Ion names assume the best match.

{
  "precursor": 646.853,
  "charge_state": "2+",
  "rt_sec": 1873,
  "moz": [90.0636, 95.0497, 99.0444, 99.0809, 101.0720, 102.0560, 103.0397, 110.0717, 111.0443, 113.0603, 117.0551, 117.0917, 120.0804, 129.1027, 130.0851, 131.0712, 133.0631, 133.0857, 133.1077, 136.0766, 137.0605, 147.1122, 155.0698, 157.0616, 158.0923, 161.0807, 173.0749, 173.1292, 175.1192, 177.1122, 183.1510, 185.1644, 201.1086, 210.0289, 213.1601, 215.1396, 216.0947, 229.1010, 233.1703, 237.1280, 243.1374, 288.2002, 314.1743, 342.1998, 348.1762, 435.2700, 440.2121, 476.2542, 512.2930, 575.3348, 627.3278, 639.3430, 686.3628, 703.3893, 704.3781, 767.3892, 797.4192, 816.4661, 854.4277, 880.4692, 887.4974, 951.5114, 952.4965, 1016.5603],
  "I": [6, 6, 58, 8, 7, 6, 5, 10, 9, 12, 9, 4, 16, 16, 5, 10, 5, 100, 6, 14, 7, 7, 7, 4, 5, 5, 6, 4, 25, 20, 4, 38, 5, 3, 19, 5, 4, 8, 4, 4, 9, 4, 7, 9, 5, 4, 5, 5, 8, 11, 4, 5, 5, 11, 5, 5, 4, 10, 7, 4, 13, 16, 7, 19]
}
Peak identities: 175.1192 [y1 +R], 288.2002 [y2 +I], 435.2700 [y3 +F], 767.3892 [y6 +QGM[Oxidation]], 880.4692 [y7 +L], 951.5114 [y8 +A], 476.2542 [y8 2+], 213.1601 [b2 +VI], 342.1998 [b3 +E], 158.0923 [y1-NH3], 703.3893 [y6-CH4SO], 816.4661 [y7-CH4SO], 185.1644 [a2], 101.0720 [imm Q], 102.0560 [imm E], 120.0804 [imm F]
Leading candidate: VIEALQGM[Oxidation]FIR
Est. probability: 0.99
Molecular formula: C58H97N15O16S; Theoretical neutral mass: 1291.6958 Da; Cleavages seen: 7 of 10; Neutral mass: 1291.691 Da; Residues whose order the peaks leave open: V1-I2, Q6-M8

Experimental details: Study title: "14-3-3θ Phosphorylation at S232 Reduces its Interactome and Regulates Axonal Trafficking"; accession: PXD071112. The biological material was derived from Mus musculus. Recorded for this sample: material: cerebral cortex; genotype: Cre control; sex: female; time: 3 months of age; extract: anti-14-3-3θ immunoprecipitation. Proteolytic enzyme: trypsin. Fragmentation was carried out by HCD, with LTQ Orbitrap Velos as the instrument.